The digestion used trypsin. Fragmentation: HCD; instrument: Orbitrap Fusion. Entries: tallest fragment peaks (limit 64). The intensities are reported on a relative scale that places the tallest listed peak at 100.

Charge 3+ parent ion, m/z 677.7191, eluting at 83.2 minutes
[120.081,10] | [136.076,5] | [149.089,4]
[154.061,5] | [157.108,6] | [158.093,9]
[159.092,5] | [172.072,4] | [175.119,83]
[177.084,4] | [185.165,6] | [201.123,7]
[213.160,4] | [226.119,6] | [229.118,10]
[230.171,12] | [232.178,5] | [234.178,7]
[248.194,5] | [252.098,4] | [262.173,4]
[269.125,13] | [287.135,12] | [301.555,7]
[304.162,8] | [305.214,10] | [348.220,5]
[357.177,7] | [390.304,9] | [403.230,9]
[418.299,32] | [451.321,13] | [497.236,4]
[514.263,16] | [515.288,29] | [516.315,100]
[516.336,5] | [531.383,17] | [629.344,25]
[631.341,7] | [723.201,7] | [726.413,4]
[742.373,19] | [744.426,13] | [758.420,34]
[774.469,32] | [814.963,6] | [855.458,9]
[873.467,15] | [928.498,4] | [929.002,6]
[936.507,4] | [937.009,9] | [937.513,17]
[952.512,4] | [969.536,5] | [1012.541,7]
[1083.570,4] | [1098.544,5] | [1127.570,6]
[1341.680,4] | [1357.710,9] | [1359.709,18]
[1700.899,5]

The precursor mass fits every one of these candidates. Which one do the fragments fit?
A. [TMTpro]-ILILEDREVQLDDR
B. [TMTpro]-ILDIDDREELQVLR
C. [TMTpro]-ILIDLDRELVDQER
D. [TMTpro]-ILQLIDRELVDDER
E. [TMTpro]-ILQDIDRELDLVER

[TMTpro]-ILQDIDRELDLVER, labeled E. Matched b and y ions: 4 for A, 4 for B, 5 for C, 5 for D and 14 for E.

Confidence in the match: 0.99
Fragment matches: y4 = 516.32; y1 = 175.12; b10++ = 758.42; b1 = 418.30; b4 = 774.47; y8++ = 515.29; y10++ = 629.34; y12-NH3++ = 742.37; b2 = 531.38; int. IDRE = 514.26; y7 = 873.47; y6 = 744.43; y2-NH3 = 287.14; intact tag = 305.21; int. DI = 229.12; a1 = 390.30; y1-NH3 = 158.09; y7-H2O = 855.46; y3 = 403.23; y2 = 304.16; int. DI-CO = 201.12; int. LQD = 357.18; y5 = 631.34; y8-NH3 = 1012.54; y9-NH3 = 1127.57; b11++ = 814.96; y1-H2O = 157.11; int. LV-CO = 185.17; y6-H2O = 726.41; int. LV = 213.16